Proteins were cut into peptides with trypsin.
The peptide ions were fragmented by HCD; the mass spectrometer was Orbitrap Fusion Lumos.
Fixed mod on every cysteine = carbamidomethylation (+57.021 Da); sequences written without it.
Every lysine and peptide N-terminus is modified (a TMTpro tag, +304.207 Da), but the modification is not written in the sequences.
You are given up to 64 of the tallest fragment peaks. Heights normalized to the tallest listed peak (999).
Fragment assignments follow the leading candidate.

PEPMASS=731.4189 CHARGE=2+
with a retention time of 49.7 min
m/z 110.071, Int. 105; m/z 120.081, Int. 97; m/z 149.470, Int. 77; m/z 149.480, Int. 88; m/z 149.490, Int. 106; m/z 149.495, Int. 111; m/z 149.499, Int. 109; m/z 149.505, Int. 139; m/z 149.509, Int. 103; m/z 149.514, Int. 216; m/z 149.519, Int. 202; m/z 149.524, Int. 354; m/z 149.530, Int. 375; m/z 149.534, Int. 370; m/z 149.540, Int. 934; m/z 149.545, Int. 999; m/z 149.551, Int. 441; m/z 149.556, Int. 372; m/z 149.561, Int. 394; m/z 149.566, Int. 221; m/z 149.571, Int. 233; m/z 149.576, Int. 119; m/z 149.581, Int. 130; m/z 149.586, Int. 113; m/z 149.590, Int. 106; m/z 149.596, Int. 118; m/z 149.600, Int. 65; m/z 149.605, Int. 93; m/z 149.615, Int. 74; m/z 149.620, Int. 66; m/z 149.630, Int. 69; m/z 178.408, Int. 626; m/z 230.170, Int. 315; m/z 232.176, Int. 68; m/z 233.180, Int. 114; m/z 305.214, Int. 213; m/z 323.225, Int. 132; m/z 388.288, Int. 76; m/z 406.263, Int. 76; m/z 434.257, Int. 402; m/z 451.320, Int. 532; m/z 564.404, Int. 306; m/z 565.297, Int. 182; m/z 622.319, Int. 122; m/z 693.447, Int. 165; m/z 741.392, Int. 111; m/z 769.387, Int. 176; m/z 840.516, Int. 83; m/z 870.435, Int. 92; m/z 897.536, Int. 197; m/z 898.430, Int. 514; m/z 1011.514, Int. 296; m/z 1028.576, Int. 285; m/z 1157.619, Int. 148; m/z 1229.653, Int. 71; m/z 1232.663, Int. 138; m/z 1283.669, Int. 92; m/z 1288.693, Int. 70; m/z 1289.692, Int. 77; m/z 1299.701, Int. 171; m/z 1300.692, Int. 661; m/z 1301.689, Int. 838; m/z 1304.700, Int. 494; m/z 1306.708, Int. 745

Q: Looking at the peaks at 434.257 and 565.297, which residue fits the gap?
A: A residue mass of 131.040, that of methionine (M), matches the observed gap of 131.040.

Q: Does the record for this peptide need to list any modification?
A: No, none.

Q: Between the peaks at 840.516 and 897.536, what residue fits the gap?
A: Subtraction gives 57.020, which matches the residue mass of glycine (G) (57.021).

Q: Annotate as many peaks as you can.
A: y1+ 451.320 | y2+ 564.404 | y3+ 693.447 | y4+ 840.516 | y5+ 897.536 | y6+ 1028.576 | b1+ 434.257 | b2+ 565.297 | b3+ 622.319 | b4+ 769.387 | b5+ 898.430 | b6+ 1011.514 | a1+ 406.263 | a4+ 741.392 | a5+ 870.435 | imm(F) 120.081 | whole tag 305.214

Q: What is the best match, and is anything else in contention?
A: {"EMGFELK": 0.99}

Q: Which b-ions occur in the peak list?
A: b1, b2, b3, b4, b5 and b6.

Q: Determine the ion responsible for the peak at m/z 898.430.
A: At m/z 898.430: b5+, corresponding to the first 5 residues (EMGFE), charge 1+.

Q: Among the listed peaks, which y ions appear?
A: y1, y2, y3, y4, y5 and y6.